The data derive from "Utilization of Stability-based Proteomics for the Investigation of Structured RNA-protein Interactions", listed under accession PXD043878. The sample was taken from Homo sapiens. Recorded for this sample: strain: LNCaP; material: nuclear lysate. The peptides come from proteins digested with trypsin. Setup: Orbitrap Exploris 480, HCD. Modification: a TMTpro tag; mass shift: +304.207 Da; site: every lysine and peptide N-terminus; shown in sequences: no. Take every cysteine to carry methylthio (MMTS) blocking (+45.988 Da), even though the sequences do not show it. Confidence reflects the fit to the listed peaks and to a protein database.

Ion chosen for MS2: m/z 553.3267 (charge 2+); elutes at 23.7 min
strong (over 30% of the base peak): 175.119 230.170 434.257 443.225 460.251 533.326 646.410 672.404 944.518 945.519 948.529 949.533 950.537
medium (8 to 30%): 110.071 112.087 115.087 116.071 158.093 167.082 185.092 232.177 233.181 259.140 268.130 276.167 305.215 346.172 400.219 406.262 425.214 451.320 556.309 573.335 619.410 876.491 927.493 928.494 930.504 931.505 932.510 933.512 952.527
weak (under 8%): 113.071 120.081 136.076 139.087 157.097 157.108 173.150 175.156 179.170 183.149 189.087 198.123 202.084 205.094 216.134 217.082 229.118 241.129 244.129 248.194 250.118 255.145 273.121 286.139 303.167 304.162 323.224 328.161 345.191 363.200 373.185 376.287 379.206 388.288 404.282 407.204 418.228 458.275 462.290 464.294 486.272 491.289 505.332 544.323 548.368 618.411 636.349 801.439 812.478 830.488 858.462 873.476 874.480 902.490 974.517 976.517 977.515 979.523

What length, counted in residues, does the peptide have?
7 amino acid residues.

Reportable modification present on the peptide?
No modification to report.

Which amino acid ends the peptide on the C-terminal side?
Residue: arginine (R).

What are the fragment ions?
Imm-R-NH3 at 112.087; y(1)-H2O+ at 157.108; y(1)-NH3+ at 158.093; y(1)+ at 175.119; y(2)-NH3+ at 259.140; PST-H2O internal at 268.130; y(2)+ at 276.167; PST internal at 286.139; cleaved tag at 305.215; y(3)-H2O+ at 345.191; y(3)-NH3+ at 346.172; y(3)+ at 363.200; a(1)+ at 406.262; b(1)+ at 434.257; y(4)-NH3+ at 443.225; y(4)+ at 460.251; a(2)+ at 505.332; b(2)+ at 533.326; prec-H2O++ at 544.323; y(5)-NH3+ at 556.309; y(5)+ at 573.335; a(3)+ at 618.411; b(3)+ at 646.410; y(6)+ at 672.404; b(5)-H2O+ at 812.478; b(5)+ at 830.488

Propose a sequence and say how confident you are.
  EVLPSTR	almost certain, 99%

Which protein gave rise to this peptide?
Staphylococcal nuclease domain-containing protein 1 (SND1, Q7KZF4), residues 770 to 776.

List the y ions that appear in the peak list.
y1, y2, y3, y4, y5 and y6.

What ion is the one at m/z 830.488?
That peak, m/z 830.488, is b(5)+: the first 5 residues (EVLPS), charge 1+.